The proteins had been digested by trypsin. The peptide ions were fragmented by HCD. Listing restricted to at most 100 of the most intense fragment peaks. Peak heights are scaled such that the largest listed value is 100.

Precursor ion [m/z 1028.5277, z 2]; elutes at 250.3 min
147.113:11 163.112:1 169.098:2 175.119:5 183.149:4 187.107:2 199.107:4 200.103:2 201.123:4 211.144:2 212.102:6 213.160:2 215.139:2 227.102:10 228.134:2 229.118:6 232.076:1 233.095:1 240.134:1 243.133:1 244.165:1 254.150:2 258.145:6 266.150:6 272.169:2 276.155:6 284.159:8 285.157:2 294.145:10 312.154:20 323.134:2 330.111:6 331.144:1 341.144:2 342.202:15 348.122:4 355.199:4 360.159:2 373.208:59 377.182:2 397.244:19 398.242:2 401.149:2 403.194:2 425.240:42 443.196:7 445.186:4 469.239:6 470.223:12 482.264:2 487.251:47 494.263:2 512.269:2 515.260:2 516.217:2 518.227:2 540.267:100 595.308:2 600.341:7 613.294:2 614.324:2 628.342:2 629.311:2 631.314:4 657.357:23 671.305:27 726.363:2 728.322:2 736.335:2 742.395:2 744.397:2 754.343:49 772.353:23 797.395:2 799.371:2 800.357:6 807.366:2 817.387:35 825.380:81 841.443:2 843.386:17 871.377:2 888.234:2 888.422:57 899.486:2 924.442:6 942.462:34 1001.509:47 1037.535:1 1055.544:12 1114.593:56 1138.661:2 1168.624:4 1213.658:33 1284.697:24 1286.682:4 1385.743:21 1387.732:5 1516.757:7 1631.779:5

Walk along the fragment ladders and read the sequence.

The precursor sits at m/z 1028.5277 with charge 2+, so the neutral mass is 2055.041 Da.

The y ladder begins at 19.018 (water plus a proton) and is read from the C-terminus:
y1 147.113: +128.095 = K
y2 276.155: +129.042 = E
y3 373.208: +97.053 = P
y4 487.251: +114.043 = N
y5 600.341: +113.090 = L/I
y6 657.357: +57.016 = G
y7 817.387: +160.030 = C(+57.02)
y8 888.422: +71.035 = A
y9 1001.509: +113.087 = L/I
y10 1114.593: +113.084 = L/I
y11 1213.658: +99.065 = V
y12 1284.697: +71.039 = A
y13 1385.743: +101.046 = T
From the last y ion up to MH+: 670.31 = an unresolved gap

b series, N-terminal residue first, counted from a proton (1.007):
b(n) 312.154: +311.147 = an unresolved gap
b(n) 425.240: +113.086 = L/I
b(n) 540.267: +115.027 = D
b(n) 671.305: +131.038 = M
b(n) 772.353: +101.048 = T
b(n) 843.386: +71.033 = A
b(n) 942.462: +99.076 = V
b(n) 1055.544: +113.082 = L/I
b(n) 1168.624: +113.080 = L/I

What the steps support is <gap 311.147>LDMTAVLLAC(cam)GLNPEK; they leave the rest open. Leu and Ile weigh the same, so both are written L.

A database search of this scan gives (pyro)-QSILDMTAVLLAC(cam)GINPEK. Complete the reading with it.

311.147: (pyro)-QSI, 311.148 by calculation
Its calculated mass is 2055.038 Da, and the precursor gives 2055.041.

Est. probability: 0.99
Fragment matches: y1 = 147.11 | y2 = 276.16 | y3 = 373.21 | y4 = 487.25 | y5 = 600.34 | y6 = 657.36 | y7 = 817.39 | y8 = 888.42 | y9 = 1001.51 | y10 = 1114.59 | y11 = 1213.66 | y12 = 1284.70 | y13 = 1385.74 | b3 = 312.15 | b4 = 425.24 | b5 = 540.27 | b6 = 671.31 | b7 = 772.35 | b8 = 843.39 | b9 = 942.46 | b10 = 1055.54 | b11 = 1168.62 | y2-H2O = 258.15 | y3-H2O = 355.20 | y4-H2O = 469.24 | y4-NH3 = 470.22 | y7-H2O = 799.37 | y7-NH3 = 800.36 | b3-H2O = 294.15 | b7-H2O = 754.34 | b8-H2O = 825.38 | b9-H2O = 924.44 | b10-H2O = 1037.54 | a3 = 284.16 | a4 = 397.24 | a5 = 512.27 | internal-PE-CO = 199.11 | internal-SI = 201.12 | internal-NP = 212.10 | internal-VL = 213.16 | internal-PE = 227.10 | internal-IN = 228.13 | internal-LD = 229.12 | internal-AC(cam) = 232.08 | internal-MT = 233.10 | internal-GIN = 285.16 | internal-NPE-H2O = 323.13 | internal-DMT-H2O = 330.11 | internal-C(cam)GI = 331.14 | internal-NPE = 341.14 | internal-ILD = 342.20 | internal-DMT = 348.12 | internal-LDM = 360.16 | internal-C(cam)GIN = 445.19